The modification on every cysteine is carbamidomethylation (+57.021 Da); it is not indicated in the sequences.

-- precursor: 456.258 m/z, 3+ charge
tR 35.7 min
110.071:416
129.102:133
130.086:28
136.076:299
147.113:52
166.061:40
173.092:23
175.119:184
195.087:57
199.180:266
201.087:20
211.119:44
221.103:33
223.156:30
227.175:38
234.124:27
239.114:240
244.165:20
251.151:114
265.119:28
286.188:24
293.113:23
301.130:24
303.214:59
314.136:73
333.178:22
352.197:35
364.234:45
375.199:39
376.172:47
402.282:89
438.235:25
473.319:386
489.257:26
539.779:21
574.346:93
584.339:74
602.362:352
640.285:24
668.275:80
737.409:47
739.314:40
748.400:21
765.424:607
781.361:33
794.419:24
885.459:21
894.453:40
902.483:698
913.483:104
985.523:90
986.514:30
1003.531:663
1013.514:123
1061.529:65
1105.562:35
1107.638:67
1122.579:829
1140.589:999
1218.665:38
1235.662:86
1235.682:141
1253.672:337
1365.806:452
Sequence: LLHTHYEAVKR (99%)
Chemical formula: C62H99N19O16
Calculated mass: 1365.7517 Da
Measured neutral mass: 1365.752 Da
Annotated peaks:
immonium H: 110.071
immonium Y: 136.076
int. EA-CO: 173.092
y1: 175.119
a2: 199.180
int. EA: 201.087
int. HT-CO: 211.119
int. HT-H2O: 221.103
int. LH-CO: 223.156
b2: 227.175
int. HT: 239.114
int. LH: 251.151
int. YE-CO: 265.119
y2-NH3: 286.188
int. YE: 293.113
int. HY: 301.130
y2: 303.214
int. LHT: 352.197
b3: 364.234
int. HTH: 376.172
y3: 402.282
y4: 473.319
int. LHTH: 489.257
y5: 602.362
y6-NH3: 748.400
y6: 765.424
y7-NH3: 885.459
b7: 894.453
y7: 902.483
y8-H2O: 985.523
y8-NH3: 986.514
y8: 1003.531
y9-H2O: 1122.579
y9: 1140.589
y10-H2O: 1235.662
y10: 1253.672

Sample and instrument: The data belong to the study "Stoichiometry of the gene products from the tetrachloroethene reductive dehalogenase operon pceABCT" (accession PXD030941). Digestion of the proteins employed trypsin. Measurements were performed with Orbitrap Exploris 480 as the instrument.